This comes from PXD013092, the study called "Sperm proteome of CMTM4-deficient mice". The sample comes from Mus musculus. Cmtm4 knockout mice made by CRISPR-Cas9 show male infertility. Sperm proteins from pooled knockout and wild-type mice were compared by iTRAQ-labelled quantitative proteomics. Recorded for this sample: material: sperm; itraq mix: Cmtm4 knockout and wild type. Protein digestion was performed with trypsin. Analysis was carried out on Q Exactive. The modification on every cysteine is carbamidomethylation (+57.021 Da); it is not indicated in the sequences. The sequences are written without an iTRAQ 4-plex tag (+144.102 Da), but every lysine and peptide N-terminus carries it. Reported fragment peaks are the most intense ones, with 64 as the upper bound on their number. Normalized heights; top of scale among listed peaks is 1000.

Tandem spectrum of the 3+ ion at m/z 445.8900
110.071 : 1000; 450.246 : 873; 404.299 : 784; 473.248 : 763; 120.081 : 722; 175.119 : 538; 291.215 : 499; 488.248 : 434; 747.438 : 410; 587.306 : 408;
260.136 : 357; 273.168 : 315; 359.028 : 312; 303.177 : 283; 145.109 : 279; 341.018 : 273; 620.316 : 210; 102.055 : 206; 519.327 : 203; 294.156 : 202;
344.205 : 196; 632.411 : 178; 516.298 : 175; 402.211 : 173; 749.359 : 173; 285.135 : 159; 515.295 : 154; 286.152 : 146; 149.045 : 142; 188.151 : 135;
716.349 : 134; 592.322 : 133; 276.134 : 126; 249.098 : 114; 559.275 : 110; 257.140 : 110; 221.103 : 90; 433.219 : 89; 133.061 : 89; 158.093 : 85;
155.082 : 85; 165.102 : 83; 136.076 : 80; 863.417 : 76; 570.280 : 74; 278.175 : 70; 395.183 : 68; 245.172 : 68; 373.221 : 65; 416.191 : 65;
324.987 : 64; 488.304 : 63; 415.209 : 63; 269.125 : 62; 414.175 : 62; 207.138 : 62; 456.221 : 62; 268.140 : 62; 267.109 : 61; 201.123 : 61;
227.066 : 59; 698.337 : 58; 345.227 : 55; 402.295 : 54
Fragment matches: [(175.12, "y1 +R"), (303.18, "y2 +Q"), (450.25, "y3 +F"), (587.31, "y4 +H"), (294.16, "y4^2"), (716.35, "y5 +E"), (863.42, "y6 +F"), (273.17, "b1 +Q"), (344.21, "b2 +A"), (473.25, "b3 +E"), (620.32, "b4 +F"), (749.36, "b5 +E"), (158.09, "y1-NH3"), (286.15, "y2-NH3"), (433.22, "y3-NH3"), (570.28, "y4-NH3"), (698.34, "y5-H2O"), (456.22, "b3-NH3"), (245.17, "a1"), (592.32, "a4"), (249.10, "int. EH-H2O"), (257.14, "int. HF-CO"), (267.11, "int. EH"), (276.13, "int. FQ"), (285.14, "int. HF"), (414.18, "int. FEH"), (102.06, "imm(E)"), (110.07, "imm(H)"), (120.08, "imm(F)"), (145.11, "whole tag")]
Proposed sequence: QAEFEHFQR
Posterior probability: 0.99
Precursor error: -0.6 ppm | Cleavages seen: 8 of 8 | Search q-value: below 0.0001 | Organism: Mus musculus | Observed mass: 1334.648 Da | Order not shown by the fragments: none